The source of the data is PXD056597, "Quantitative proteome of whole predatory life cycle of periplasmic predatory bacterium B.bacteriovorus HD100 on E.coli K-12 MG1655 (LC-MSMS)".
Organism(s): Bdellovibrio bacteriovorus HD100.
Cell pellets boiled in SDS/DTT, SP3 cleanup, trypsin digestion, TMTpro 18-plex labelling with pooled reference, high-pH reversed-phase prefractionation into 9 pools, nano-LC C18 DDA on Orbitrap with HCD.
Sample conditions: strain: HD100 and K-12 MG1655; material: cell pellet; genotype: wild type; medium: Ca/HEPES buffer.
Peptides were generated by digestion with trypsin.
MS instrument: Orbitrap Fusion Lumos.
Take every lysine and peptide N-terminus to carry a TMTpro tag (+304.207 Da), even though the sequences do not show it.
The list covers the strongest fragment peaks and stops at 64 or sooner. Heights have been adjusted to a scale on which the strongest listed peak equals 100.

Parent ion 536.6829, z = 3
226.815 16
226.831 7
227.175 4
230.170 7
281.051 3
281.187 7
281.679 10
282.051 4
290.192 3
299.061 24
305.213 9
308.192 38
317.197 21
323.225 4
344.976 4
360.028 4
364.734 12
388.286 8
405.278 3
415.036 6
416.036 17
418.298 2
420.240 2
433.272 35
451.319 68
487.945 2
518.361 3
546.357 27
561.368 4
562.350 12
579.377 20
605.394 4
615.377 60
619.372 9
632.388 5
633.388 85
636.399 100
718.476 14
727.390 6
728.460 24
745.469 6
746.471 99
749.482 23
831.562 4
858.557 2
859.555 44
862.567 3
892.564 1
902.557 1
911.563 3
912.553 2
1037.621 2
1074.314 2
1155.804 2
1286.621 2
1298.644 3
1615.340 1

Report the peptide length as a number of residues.
Peptide length = 9 residues.

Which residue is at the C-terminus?
K, lysine.

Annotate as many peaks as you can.
y1 +K 451.319, y2 +Q 579.377, y2++ 290.192, y3 +G 636.399, y4 +L 749.482, y5 +L 862.567, b1 +Q 433.272, b2 +I 546.357, b3 +S 633.388, b4 +I 746.471, b5 +L 859.555, y2-H2O 561.368, y2-NH3 562.350, y2-NH3++ 281.679, y3-NH3 619.372, b3-H2O 615.377, b4-H2O 728.460, a1 405.278, a2 518.361, a3 605.394, a4 718.476, a5 831.562, int. IL 227.175, whole tag 305.213

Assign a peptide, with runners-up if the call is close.
QISILLGQK, near certain, 99%

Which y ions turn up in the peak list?
y1, y2, y3, y4 and y5.

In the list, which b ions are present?
b1, b2, b3, b4 and b5.

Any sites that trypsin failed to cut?
Zero missed sites.